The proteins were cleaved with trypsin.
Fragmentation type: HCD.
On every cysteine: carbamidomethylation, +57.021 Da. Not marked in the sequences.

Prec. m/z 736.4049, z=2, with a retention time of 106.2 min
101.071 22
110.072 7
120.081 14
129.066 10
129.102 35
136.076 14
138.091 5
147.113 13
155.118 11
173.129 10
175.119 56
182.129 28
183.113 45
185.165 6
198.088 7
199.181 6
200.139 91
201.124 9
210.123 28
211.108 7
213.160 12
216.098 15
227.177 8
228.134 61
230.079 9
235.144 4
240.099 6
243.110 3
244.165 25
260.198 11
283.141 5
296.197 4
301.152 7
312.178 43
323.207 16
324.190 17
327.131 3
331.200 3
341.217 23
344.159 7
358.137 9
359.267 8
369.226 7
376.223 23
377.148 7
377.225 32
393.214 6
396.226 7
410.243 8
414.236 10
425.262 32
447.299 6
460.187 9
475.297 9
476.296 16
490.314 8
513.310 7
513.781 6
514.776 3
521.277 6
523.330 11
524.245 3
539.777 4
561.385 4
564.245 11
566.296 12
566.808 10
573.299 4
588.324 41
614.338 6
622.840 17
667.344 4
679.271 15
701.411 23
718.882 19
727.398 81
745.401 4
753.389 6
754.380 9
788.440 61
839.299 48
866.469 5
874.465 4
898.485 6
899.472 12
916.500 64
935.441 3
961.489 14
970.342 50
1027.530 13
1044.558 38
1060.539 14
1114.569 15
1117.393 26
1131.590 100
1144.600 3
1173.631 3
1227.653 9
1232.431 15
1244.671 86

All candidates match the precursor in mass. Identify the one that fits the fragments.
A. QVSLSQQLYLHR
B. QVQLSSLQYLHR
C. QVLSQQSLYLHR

Option: C; peptide: QVLSQQSLYLHR.

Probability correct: 0.99
Peak identities:
101.071	a1
110.072	imm. H
136.076	imm. Y
173.129	int LS-CO
175.119	y1
183.113	int LS-H2O
185.165	int VL-CO
198.088	int SQ-H2O
200.139	a2
201.124	int LS
210.123	b2-H2O
211.108	b2-NH3
213.160	int VL
216.098	int SQ
228.134	b2
312.178	y2
323.207	b3-H2O
324.190	b3-NH3
341.217	b3
344.159	int SQQ
410.243	b4-H2O
425.262	y3
513.781	y8-H2O++
566.296	y9++
588.324	y4
622.840	y10++
667.344	b6-NH3
701.411	y5
727.398	prec-H2O++
753.389	b7-H2O
788.440	y6
866.469	b8-H2O
898.485	y7-H2O
899.472	y7-NH3
916.500	y7
1027.530	y8-NH3
1044.558	y8
1114.569	y9-NH3
1131.590	y9
1227.653	y10-NH3
1244.671	y10